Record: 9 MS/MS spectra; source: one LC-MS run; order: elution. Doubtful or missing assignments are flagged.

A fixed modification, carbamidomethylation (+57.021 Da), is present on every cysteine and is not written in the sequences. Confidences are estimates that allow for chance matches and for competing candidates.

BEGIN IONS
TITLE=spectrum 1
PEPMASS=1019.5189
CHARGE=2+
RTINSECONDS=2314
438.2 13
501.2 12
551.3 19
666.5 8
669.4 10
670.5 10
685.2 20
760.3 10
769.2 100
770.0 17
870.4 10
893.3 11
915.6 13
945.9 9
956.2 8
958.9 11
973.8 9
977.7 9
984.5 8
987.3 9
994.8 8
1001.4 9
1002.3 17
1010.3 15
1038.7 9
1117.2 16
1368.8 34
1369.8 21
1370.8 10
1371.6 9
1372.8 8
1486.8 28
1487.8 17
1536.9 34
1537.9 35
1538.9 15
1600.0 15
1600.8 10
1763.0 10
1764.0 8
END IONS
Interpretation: LGQSDPAPLQ[Deamidated]HQVDIYQK (confidence 0.50) / LGQSDPAPLQHQVDIYQK at M+1 (confidence 0.20) / LGQSDPAPLQHQ[Deamidated]VDIYQK (confidence 0.10) / anything else (confidence 0.20)
Matched peaks, taking the likeliest candidate: 438.2 is y3, 501.2 is b5, 551.3 is y4, 666.5 is y5, 669.4 is b7, 769.2 is y13 2+, 870.4 is y15 2+, 1537.9 is y13, 1538.9 is y13 13C, 1600.8 is b15

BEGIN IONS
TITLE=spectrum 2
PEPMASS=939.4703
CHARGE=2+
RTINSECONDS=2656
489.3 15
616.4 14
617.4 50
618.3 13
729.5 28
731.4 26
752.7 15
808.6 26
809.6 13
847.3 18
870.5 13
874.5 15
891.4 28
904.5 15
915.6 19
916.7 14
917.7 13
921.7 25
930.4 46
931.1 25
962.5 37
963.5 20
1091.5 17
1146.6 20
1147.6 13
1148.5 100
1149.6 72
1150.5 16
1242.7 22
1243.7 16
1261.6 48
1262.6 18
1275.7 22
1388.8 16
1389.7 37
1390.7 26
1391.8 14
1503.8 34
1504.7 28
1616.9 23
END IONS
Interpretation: TCPERPEYLEIDINK at M+1 (confidence 0.98)
Matched intensity: 40%
Taxon: Mus musculus
Order not fixed by the main ion series: T1-C2, P3-E4, P6-E7, Y8-L9, N14-K15
Matched peaks: 489.3 is y4, 616.4 is a5, 617.4 is y10 2+, 731.4 is y6, 808.6 is y13 2+, 870.5 is b7, 930.4 is precursor-H2O 2+, 1146.6 is b9, 1147.6 is b9 13C, 1275.7 is b10, 1388.8 is b11, 1389.7 is y11, 1390.7 is y11 13C, 1503.8 is b12, 1504.7 is b12 13C, 1616.9 is b13

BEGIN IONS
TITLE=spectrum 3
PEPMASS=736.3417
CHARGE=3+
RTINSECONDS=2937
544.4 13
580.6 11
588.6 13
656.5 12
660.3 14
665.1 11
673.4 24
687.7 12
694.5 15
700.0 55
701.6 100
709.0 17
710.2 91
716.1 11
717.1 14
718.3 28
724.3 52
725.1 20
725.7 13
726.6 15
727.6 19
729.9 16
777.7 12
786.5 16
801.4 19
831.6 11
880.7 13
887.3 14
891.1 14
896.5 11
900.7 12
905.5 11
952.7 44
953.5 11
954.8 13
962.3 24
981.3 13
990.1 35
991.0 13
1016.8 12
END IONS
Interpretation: NIANEDM[Oxidation]LN[Deamidated]QCTLEQLQR (confidence 0.30) / N[Deamidated]IANEDM[Oxidation]LNQCTLEQLQR (confidence 0.20) / NIAN[Deamidated]EDM[Oxidation]LNQCTLEQLQR (confidence 0.20) / NIANEDM[Oxidation]LNQCTLEQLQR at M+1 (confidence 0.10) / anything else (confidence 0.20)
Taxon: Mus musculus
Matched peaks, taking the likeliest candidate: 544.4 is y4, 588.6 is y9 2+, 673.4 is y5, 786.5 is y6, 896.5 is b15 2+

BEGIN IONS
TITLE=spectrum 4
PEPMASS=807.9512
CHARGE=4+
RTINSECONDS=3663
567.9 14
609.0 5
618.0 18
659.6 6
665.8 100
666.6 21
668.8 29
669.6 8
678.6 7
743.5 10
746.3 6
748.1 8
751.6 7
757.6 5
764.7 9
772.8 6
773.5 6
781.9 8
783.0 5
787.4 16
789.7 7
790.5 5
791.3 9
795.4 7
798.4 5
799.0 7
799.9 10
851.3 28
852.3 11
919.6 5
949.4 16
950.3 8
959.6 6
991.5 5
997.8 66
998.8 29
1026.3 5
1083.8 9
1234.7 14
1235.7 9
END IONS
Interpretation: LRSLFSSAENEPPVPLVGNWRPPQPVKGR at M+1 (confidence 0.50) / LRSLFSSAENEPPVPLVGN[Deamidated]WRPPQPVKGR (confidence 0.25) / LRSLFSSAENEPPVPLVGNWRPPQ[Deamidated]PVKGR (confidence 0.05) / LRSLFSSAEN[Deamidated]EPPVPLVGNWRPPQPVKGR (confidence 0.05)
Taxon: Mus musculus
Matched peaks, taking the likeliest candidate: 567.9 is y15 3+, 618.0 is b11 2+, 665.8 is y18 3+, 764.7 is b14 2+, 773.5 is b7-H2O, 789.7 is y21 3+, 791.3 is b7, 851.3 is y15 2+, 949.4 is y17 2+, 991.5 is b9, 997.8 is y18 2+, 1234.7 is b11, 1235.7 is b11 13C

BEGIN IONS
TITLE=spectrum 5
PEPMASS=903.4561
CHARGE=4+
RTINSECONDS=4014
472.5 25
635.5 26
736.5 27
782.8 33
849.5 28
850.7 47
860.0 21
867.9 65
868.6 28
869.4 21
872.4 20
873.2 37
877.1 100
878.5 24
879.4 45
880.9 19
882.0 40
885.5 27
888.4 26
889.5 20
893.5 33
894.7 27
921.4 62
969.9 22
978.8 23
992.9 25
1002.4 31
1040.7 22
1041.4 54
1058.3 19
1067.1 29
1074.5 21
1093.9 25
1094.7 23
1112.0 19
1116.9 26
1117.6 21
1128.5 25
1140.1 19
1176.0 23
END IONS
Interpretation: AWVNQLETQTGEASKLPYDVTTEQALTYPEVK at M+1 (confidence 0.25) / AWVN[Deamidated]QLETQTGEASKLPYDVTTEQALTYPEVK (confidence 0.10) / AWVNQLETQ[Deamidated]TGEASKLPYDVTTEQALTYPEVK (confidence 0.10) / AWVNQ[Deamidated]LETQTGEASKLPYDVTTEQALTYPEVK (confidence 0.05) / anything else (confidence 0.50)
Matched peaks, taking the likeliest candidate: 472.5 is y4, 635.5 is y5, 736.5 is y6, 849.5 is y7, 879.4 is b16 2+

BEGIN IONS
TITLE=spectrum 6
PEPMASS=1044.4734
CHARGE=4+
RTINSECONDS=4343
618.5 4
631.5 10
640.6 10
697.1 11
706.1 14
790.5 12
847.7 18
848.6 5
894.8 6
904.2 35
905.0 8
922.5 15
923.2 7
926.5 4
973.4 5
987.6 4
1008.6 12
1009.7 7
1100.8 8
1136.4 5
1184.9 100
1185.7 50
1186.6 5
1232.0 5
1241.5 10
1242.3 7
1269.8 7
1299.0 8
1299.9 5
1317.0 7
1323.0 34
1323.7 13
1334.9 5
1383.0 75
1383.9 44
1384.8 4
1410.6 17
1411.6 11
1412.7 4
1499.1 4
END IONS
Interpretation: AHCLSEVEHDTMPADLPAIAADFVEDQEVCKN[Deamidated]YAEAK (confidence 0.45) / AHCLSEVEHDTMPADLPAIAADFVEDQ[Deamidated]EVCKNYAEAK (confidence 0.30) / anything else (confidence 0.25)
Matched peaks, taking the likeliest candidate: 631.5 is b11-H2O 2+, 640.6 is b11 2+, 706.1 is b12 2+, 847.7 is b15 2+, 904.2 is b16 2+, 922.5 is y25 3+, 926.5 is b8, 973.4 is y16 2+, 1100.8 is y19 2+, 1184.9 is y21 2+, 1232.0 is y33 3+, 1241.5 is y22 2+, 1269.8 is y34 3+, 1299.0 is y23 2+, 1323.0 is y35 3+, 1323.7 is y11-NH3, 1334.9 is y24 2+, 1383.0 is y25 2+, 1410.6 is b12, 1411.6 is b12 13C, 1499.1 is y27 2+

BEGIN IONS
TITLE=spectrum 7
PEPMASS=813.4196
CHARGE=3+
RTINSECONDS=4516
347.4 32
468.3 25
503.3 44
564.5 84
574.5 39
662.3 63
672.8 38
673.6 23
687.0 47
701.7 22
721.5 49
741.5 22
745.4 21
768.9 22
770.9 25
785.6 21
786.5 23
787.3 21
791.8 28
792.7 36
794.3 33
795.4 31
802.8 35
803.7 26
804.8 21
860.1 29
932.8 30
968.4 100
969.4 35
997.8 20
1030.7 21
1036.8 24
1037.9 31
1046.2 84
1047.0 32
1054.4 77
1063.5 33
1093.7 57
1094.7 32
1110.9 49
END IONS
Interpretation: KEAPFVLETSEIGSDLFAGVEAK at M+1 (confidence 0.99)
Matched intensity: 47%
Taxon: Mus musculus
Order not fixed by the main ion series: K1-L7, E8-I12, G19-V20, A22-K23
Matched peaks: 347.4 is y3, 503.3 is y5, 574.5 is y6, 672.8 is b12 2+ or b6, 701.7 is b13 2+, 721.5 is y7, 745.4 is b14 2+, 785.6 is b7, 802.8 is b15 2+, 932.8 is b17 2+, 968.4 is b18 2+, 997.8 is y19-H2O 2+ or b9-H2O, 1036.8 is y10, 1046.2 is b20 2+, 1093.7 is y11, 1094.7 is y11 13C, 1110.9 is b21 2+

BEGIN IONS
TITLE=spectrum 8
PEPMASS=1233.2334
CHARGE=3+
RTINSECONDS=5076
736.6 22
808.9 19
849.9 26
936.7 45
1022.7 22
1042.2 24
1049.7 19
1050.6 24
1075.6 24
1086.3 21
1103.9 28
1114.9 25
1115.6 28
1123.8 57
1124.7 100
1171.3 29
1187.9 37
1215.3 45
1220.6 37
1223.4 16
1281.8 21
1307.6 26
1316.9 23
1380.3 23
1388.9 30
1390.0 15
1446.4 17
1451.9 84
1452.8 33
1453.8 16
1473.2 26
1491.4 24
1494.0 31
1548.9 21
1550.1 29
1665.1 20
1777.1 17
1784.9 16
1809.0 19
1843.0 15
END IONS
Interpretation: WKGFTDADNTWEPEENLDCPELIEAFLNSQK at M+1 (confidence 0.55) / WKGFTDADNTWEPEEN[Deamidated]LDCPELIEAFLNSQK (confidence 0.15) / WKGFTDADN[Deamidated]TWEPEENLDCPELIEAFLNSQK (confidence 0.10) / anything else (confidence 0.20)
Matched peaks, taking the likeliest candidate: 736.6 is y6, 936.7 is y8, 1049.7 is y9, 1114.9 is y19-H2O 2+, 1123.8 is y19 2+, 1171.3 is y30 3+, 1187.9 is y20 2+, 1388.9 is y12, 1390.0 is y12 13C, 1451.9 is b12, 1452.8 is b12 13C, 1548.9 is y13 or b13, 1777.1 is y15

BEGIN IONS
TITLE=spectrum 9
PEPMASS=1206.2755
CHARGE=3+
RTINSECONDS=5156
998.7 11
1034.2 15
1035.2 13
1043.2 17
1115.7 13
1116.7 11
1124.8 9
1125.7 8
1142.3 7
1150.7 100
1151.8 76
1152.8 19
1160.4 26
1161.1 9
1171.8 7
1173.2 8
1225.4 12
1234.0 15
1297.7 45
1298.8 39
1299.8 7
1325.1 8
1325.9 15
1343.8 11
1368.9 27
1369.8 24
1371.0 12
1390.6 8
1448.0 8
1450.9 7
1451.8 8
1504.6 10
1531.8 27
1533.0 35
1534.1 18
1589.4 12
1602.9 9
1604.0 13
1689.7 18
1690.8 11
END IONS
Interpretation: ETVCLLSQNQVLHTFDGAAYAFPSELSYTLLK at M+1 (confidence 0.40) / ETVCLLSQN[Deamidated]QVLHTFDGAAYAFPSELSYTLLK (confidence 0.35) / ETVCLLSQNQ[Deamidated]VLHTFDGAAYAFPSELSYTLLK (confidence 0.10) / anything else (confidence 0.15)
Taxon: Mus musculus
Matched peaks, taking the likeliest candidate: 998.7 is b18-H2O 2+, 1034.2 is b19-H2O 2+, 1043.2 is b19 2+ or y28 3+, 1124.8 is b20 2+, 1150.7 is y10, 1151.8 is y10 13C, 1160.4 is b21 2+, 1234.0 is b22 2+, 1297.7 is y11, 1298.8 is y11 13C, 1325.9 is b24 2+, 1368.9 is y12, 1369.8 is y12 13C, 1390.6 is b25 2+, 1450.9 is y26 2+, 1531.8 is y13, 1602.9 is y14

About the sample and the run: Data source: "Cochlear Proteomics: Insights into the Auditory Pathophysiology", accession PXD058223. The biological material was derived from Mus musculus. Experimental condition: strain: BALB/c; material: cochlea. Enzyme used for proteolysis: trypsin. How were the spectra acquired? On LTQ Orbitrap Velos, using CID. MS2 resolution: low (0.5 m/z tolerance).